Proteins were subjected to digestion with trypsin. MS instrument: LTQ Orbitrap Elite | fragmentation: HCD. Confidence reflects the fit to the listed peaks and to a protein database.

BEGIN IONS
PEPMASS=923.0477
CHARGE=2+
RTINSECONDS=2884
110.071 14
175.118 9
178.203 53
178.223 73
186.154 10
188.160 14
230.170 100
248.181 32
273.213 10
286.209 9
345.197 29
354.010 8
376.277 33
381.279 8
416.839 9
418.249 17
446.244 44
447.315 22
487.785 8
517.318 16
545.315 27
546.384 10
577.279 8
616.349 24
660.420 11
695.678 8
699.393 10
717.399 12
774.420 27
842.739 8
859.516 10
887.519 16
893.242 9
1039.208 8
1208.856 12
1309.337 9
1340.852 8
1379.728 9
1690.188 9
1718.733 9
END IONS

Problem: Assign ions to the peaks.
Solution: 376.277 [y1 +K[+229.1629]] | 447.315 [y2 +A] | 546.384 [y3 +V] | 660.420 [y4 +N] | 345.197 [b1 +[+229.1629]-D] | 446.244 [b2 +T] | 545.315 [b3 +V] | 616.349 [b4 +A] | 717.399 [b5 +T] | 774.420 [b6 +G] | 887.519 [b7 +L] | 699.393 [b5-H2O] | 418.249 [a2] | 517.318 [a3] | 230.170 [tag ion]

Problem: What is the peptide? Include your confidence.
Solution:
- [+229.1629]-DTVATGLAGAVNVAK[+229.1629] - high

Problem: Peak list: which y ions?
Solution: y1, y2, y3 and y4.

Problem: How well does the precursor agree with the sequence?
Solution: m/z (calc) = 923.0459; error = +1.9 ppm.